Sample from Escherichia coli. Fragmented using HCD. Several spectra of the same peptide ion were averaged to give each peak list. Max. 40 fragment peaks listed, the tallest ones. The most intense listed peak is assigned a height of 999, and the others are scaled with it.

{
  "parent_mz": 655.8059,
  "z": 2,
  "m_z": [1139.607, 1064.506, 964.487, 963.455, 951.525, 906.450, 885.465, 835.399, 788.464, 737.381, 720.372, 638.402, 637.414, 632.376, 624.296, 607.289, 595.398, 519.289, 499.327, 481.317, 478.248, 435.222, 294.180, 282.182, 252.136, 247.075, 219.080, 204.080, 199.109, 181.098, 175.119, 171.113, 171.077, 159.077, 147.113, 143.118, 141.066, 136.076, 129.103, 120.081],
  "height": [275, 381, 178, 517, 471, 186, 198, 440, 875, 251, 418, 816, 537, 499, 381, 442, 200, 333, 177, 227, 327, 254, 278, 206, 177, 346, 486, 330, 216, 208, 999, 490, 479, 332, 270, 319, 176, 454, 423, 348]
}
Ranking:
#1 C(cam)ADNLISGN(deam)AFK, probable
Mods: carbamidomethylation on C1 and deamidation on N9
Calculated mass: 1309.5973 Da
Cleavages seen: 4 of 11
From protein: Peptidase B (pepB, P37095)
Protein positions: 247-258
Organism: Escherichia coli
Order not shown by the fragments: C1-L5, S7-A10
Peak labels:
147.113: y1+
294.180: y2+
624.296: y6+
737.381: y7+
129.103: y1-H2O+
204.080: a2+
120.081: imm(F)